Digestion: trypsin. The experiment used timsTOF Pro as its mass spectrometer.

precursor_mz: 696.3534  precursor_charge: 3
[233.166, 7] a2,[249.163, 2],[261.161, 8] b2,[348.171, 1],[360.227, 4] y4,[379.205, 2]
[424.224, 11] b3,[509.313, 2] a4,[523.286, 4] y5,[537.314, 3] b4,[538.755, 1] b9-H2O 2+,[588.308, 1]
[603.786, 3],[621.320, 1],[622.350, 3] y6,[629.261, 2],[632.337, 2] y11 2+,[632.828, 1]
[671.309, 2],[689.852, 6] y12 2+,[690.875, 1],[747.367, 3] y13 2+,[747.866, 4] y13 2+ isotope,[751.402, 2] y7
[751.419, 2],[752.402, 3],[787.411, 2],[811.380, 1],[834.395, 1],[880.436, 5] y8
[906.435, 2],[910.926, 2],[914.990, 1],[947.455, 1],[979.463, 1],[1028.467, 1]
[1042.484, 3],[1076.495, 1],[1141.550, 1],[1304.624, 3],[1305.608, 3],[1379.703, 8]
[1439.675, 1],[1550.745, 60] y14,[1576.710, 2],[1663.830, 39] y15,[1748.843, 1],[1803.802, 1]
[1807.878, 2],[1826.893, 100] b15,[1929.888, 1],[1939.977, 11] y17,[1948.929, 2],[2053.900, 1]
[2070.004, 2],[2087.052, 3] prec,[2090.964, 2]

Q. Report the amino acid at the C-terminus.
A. Lysine [K].

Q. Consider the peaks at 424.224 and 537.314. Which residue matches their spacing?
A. The gap equals 113.090 and corresponds to leucine or isoleucine (L/I), which has a residue mass of 113.084.

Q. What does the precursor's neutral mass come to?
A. From (m/z − 1.00728) × 3 we get 2086.038 Da.

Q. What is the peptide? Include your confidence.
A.
1. FLYLGDDRNIEEVYVGGK [almost certain, 99%]

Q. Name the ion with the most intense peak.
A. The peak at m/z 1826.893 is the ion b15, which here means the first 15 residues (FLYLGDDRNIEEVYV), charge 1+.

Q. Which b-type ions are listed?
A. b2, b3, b4 and b15.

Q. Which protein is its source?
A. Guanine deaminase (GDA, Q9Y2T3), residues 428 to 445.